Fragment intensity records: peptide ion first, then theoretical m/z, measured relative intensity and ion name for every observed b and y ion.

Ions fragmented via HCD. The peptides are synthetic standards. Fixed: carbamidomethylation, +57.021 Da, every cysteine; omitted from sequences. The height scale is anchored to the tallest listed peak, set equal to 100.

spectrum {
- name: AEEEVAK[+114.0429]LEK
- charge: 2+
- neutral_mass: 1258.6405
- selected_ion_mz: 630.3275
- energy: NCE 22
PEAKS
pic 147.1128 intensité 24 (y1)
pic 201.0870 intensité 61 (b2)
pic 276.1554 intensité 18 (y2)
pic 330.1296 intensité 26 (b3)
pic 389.2395 intensité 26 (y3)
pic 459.1722 intensité 37 (b4)
pic 530.2877 intensité 63 (y8^2+)
pic 558.2406 intensité 32 (b5)
pic 594.8090 intensité 16 (y9^2+)
pic 629.2777 intensité 19 (b6)
pic 631.3774 intensité 37 (y4)
pic 702.4145 intensité 100 (y5)
pic 801.4828 intensité 56 (y6)
pic 871.4156 intensité 19 (b7)
pic 930.5255 intensité 53 (y7)
pic 984.4996 intensité 15 (b8)
pic 1059.5681 intensité 75 (y8)
pic 1113.5422 intensité 28 (b9)
}

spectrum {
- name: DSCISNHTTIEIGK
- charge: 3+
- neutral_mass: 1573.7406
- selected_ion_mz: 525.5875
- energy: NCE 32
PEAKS
pic 147.1128 intensité 19 (y1)
pic 203.0663 intensité 28 (b2)
pic 204.1343 intensité 59 (y2)
pic 317.2183 intensité 36 (y3)
pic 363.0969 intensité 22 (b3)
pic 446.2609 intensité 15 (y4)
pic 449.7533 intensité 27 (y8^2+)
pic 506.7747 intensité 17 (y9^2+)
pic 550.2908 intensité 97 (y10^2+)
pic 559.3450 intensité 7 (y5)
pic 606.8328 intensité 100 (y11^2+)
pic 660.3926 intensité 18 (y6)
pic 686.8481 intensité 72 (y12^2+)
pic 730.3641 intensité 10 (y13^2+)
pic 761.4404 intensité 36 (y7)
pic 898.4993 intensité 14 (y8)
pic 1012.5422 intensité 5 (y9)
pic 1099.5742 intensité 13 (y10)
}

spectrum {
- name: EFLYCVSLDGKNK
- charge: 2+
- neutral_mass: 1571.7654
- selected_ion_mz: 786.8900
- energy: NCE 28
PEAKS
pic 147.1128 intensité 8 (y1)
pic 261.1557 intensité 23 (y2)
pic 277.1183 intensité 100 (b2)
pic 389.2507 intensité 3 (y3)
pic 390.2024 intensité 54 (b3)
pic 446.2722 intensité 36 (y4)
pic 510.7608 intensité 13 (y9^2+)
pic 553.2657 intensité 10 (b4)
pic 561.2991 intensité 21 (y5)
pic 592.2924 intensité 33 (y10^2+)
pic 648.8345 intensité 49 (y11^2+)
pic 674.3832 intensité 15 (y6)
pic 713.2963 intensité 8 (b5)
pic 722.3687 intensité 13 (y12^2+)
pic 761.4152 intensité 79 (y7)
pic 812.3647 intensité 8 (b6)
pic 860.4836 intensité 49 (y8)
pic 1020.5143 intensité 92 (y9)
pic 1183.5776 intensité 74 (y10)
pic 1296.6616 intensité 21 (y11)
}

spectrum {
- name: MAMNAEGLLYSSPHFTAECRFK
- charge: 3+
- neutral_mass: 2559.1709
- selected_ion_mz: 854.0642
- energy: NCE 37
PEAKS
pic 147.1128 intensité 20 (y1)
pic 203.0849 intensité 100 (b2)
pic 334.1254 intensité 13 (b3)
pic 450.2823 intensité 9 (y3)
pic 519.2054 intensité 11 (b5)
pic 598.2875 intensité 25 (y9^2+)
pic 610.3130 intensité 39 (y4)
pic 646.8138 intensité 27 (y10^2+)
pic 690.3299 intensité 10 (y11^2+)
pic 733.8459 intensité 10 (y12^2+)
pic 739.3556 intensité 18 (y5)
pic 810.3927 intensité 23 (y6)
pic 815.3776 intensité 12 (y13^2+)
pic 911.4404 intensité 85 (y7)
pic 1021.4937 intensité 10 (y17^2+)
pic 1058.5088 intensité 75 (y8)
pic 1195.5677 intensité 26 (y9)
pic 1292.6205 intensité 88 (y10)
pic 1379.6525 intensité 34 (y11)
pic 1466.6846 intensité 52 (y12)
pic 1629.7478 intensité 26 (y13)
}

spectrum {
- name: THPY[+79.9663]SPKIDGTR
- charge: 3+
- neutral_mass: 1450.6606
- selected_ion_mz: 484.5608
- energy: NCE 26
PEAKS
pic 239.1139 intensité 23 (b2)
pic 333.1881 intensité 3 (y3)
pic 448.2150 intensité 2 (y4)
pic 558.7579 intensité 2 (y9^2+)
pic 561.2991 intensité 3 (y5)
pic 607.2843 intensité 100 (y10^2+)
pic 666.2283 intensité 1 (b5)
pic 786.4468 intensité 2 (y7)
pic 873.4789 intensité 2 (y8)
}

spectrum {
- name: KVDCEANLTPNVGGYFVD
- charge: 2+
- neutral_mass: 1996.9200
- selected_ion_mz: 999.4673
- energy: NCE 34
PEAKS
pic 228.1707 intensité 3 (b2)
pic 233.1132 intensité 26 (y2)
pic 343.1976 intensité 9 (b3)
pic 380.1816 intensité 16 (y3)
pic 503.2282 intensité 3 (b4)
pic 516.2449 intensité 8 (b9^2+)
pic 564.7713 intensité 1 (b10^2+)
pic 621.7928 intensité 5 (b11^2+)
pic 632.2708 intensité 12 (b5)
pic 671.3270 intensité 28 (b12^2+)
pic 699.8377 intensité 7 (b13^2+)
pic 703.3079 intensité 29 (b6)
pic 728.3484 intensité 14 (b14^2+)
pic 756.3563 intensité 5 (y7)
pic 809.8801 intensité 5 (b15^2+)
pic 817.3509 intensité 25 (b7)
pic 870.3992 intensité 2 (y8)
pic 930.4349 intensité 41 (b8)
pic 967.4520 intensité 35 (y9)
pic 1031.4827 intensité 100 (b9)
pic 1068.4996 intensité 5 (y10)
pic 1128.5354 intensité 2 (b10)
pic 1242.5784 intensité 9 (b11)
pic 1341.6467 intensité 7 (b12)
pic 1398.6682 intensité 2 (b13)
pic 1455.6897 intensité 5 (b14)
}

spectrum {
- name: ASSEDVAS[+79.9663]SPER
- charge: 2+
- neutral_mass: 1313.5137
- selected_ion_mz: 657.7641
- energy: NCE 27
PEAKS
pic 159.0764 intensité 26 (b2)
pic 175.1190 intensité 13 (y1)
pic 246.1084 intensité 5 (b3)
pic 304.1616 intensité 3 (y2)
pic 375.1510 intensité 18 (b4)
pic 401.2143 intensité 51 (y3)
pic 470.6922 intensité 5 (y8^2+)
pic 488.2463 intensité 39 (y4)
pic 490.1780 intensité 50 (b5)
pic 535.2135 intensité 12 (y9^2+)
pic 578.7296 intensité 41 (y10^2+)
pic 589.2464 intensité 42 (b6)
pic 622.2455 intensité 15 (y11^2+)
pic 655.2447 intensité 76 (y5)
pic 660.2835 intensité 18 (b7)
pic 726.2818 intensité 92 (y6)
pic 825.3502 intensité 52 (y7)
pic 940.3772 intensité 100 (y8)
pic 1069.4198 intensité 22 (y9)
pic 1156.4518 intensité 32 (y10)
}

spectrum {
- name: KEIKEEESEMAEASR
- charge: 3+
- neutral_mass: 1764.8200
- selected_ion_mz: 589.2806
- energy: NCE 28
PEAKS
pic 175.1190 intensité 9 (y1)
pic 262.1510 intensité 10 (y2)
pic 332.6578 intensité 8 (y6^2+)
pic 333.1881 intensité 30 (y3)
pic 371.2289 intensité 16 (b3)
pic 462.2307 intensité 59 (y4)
pic 487.2455 intensité 10 (b8^2+)
pic 533.2678 intensité 100 (y5)
pic 551.7668 intensité 34 (b9^2+)
pic 617.2870 intensité 24 (b10^2+)
pic 652.8055 intensité 8 (b11^2+)
pic 664.3083 intensité 75 (y6)
pic 698.3065 intensité 12 (y12^2+)
pic 754.8485 intensité 11 (y13^2+)
pic 757.4091 intensité 9 (b6)
pic 793.3509 intensité 24 (y7)
pic 819.3698 intensité 23 (y14^2+)
pic 880.3829 intensité 21 (y8)
pic 886.4517 intensité 8 (b7)
pic 1102.5262 intensité 11 (b9)
}

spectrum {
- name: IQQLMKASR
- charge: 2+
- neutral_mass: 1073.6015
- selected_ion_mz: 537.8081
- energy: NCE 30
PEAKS
pic 175.1190 intensité 10 (y1)
pic 242.1499 intensité 45 (b2)
pic 262.1510 intensité 6 (y2)
pic 333.1881 intensité 13 (y3)
pic 370.2085 intensité 20 (b3)
pic 417.2367 intensité 21 (y7^2+)
pic 461.2831 intensité 17 (y4)
pic 481.2660 intensité 31 (y8^2+)
pic 483.2926 intensité 6 (b4)
pic 592.3235 intensité 38 (y5)
pic 614.3331 intensité 7 (b5)
pic 705.4076 intensité 42 (y6)
pic 833.4662 intensité 100 (y7)
pic 961.5248 intensité 7 (y8)
}

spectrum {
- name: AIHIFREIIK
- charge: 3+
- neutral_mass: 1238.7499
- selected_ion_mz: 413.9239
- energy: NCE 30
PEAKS
pic 147.1128 intensité 32 (y1)
pic 185.1284 intensité 8 (b2)
pic 260.1969 intensité 8 (y2)
pic 322.1874 intensité 17 (b3)
pic 329.7159 intensité 2 (y5^2+)
pic 369.7241 intensité 3 (b6^2+)
pic 403.2502 intensité 9 (y6^2+)
pic 434.2454 intensité 17 (b7^2+)
pic 459.7922 intensité 35 (y7^2+)
pic 490.7874 intensité 11 (b8^2+)
pic 502.3235 intensité 2 (y4)
pic 528.3217 intensité 100 (y8^2+)
pic 547.3295 intensité 3 (b9^2+)
pic 584.8637 intensité 5 (y9^2+)
pic 658.4246 intensité 3 (y5)
pic 805.4930 intensité 28 (y6)
pic 867.4835 intensité 7 (b7)
pic 918.5771 intensité 15 (y7)
pic 980.5676 intensité 6 (b8)
}

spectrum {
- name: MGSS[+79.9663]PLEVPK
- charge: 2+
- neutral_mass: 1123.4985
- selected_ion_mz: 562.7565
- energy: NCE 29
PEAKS
pic 147.1128 intensité 17 (y1)
pic 189.0692 intensité 24 (b2)
pic 244.1656 intensité 100 (y2)
pic 276.1013 intensité 7 (b3)
pic 341.7103 intensité 3 (y6^2+)
pic 343.2340 intensité 26 (y3)
pic 443.0996 intensité 7 (b4)
pic 468.7255 intensité 7 (y8^2+)
pic 472.2766 intensité 10 (y4)
pic 497.2363 intensité 6 (y9^2+)
pic 585.3607 intensité 7 (y5)
pic 682.4134 intensité 52 (y6)
pic 782.2791 intensité 4 (b7)
pic 849.4117 intensité 7 (y7)
pic 881.3475 intensité 5 (b8)
pic 936.4438 intensité 16 (y8)
pic 993.4653 intensité 34 (y9)
}

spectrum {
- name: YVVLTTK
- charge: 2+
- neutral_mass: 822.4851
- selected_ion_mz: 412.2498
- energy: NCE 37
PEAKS
pic 147.1128 intensité 79 (y1)
pic 248.1605 intensité 95 (y2)
pic 263.1390 intensité 32 (b2)
pic 349.2082 intensité 100 (y3)
pic 362.2074 intensité 2 (b3)
pic 462.2922 intensité 44 (y4)
pic 561.3607 intensité 40 (y5)
pic 660.4291 intensité 10 (y6)
}

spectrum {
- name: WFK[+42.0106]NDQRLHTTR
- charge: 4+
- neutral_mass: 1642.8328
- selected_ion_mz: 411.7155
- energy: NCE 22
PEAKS
pic 189.1108 intensité 2 (y3^2+)
pic 276.1666 intensité 2 (y2)
pic 304.5105 intensité 44 (y7^3+)
pic 334.1550 intensité 2 (b2)
pic 377.2143 intensité 9 (y3)
pic 380.8671 intensité 2 (y9^3+)
pic 423.2159 intensité 2 (b9^3+)
pic 437.5690 intensité 40 (y10^3+)
pic 456.2621 intensité 14 (y7^2+)
pic 486.5918 intensité 100 (y11^3+)
pic 504.2605 intensité 2 (b3)
pic 513.7756 intensité 4 (y8^2+)
pic 514.2732 intensité 3 (y4)
pic 570.7971 intensité 20 (y9^2+)
pic 655.8499 intensité 5 (y10^2+)
pic 733.3304 intensité 5 (b5)
}

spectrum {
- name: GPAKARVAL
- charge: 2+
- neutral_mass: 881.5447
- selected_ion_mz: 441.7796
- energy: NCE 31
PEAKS
pic 132.1019 intensité 10 (y1)
pic 155.0815 intensité 46 (b2)
pic 203.1390 intensité 4 (y2)
pic 226.1186 intensité 16 (b3)
pic 291.1795 intensité 8 (b6^2+)
pic 329.2239 intensité 7 (y6^2+)
pic 340.7137 intensité 5 (b7^2+)
pic 364.7425 intensité 5 (y7^2+)
pic 376.2323 intensité 19 (b8^2+)
pic 413.2689 intensité 37 (y8^2+)
pic 458.3085 intensité 5 (y4)
pic 529.3456 intensité 65 (y5)
pic 657.4406 intensité 71 (y6)
pic 728.4777 intensité 100 (y7)
pic 751.4573 intensité 5 (b8)
}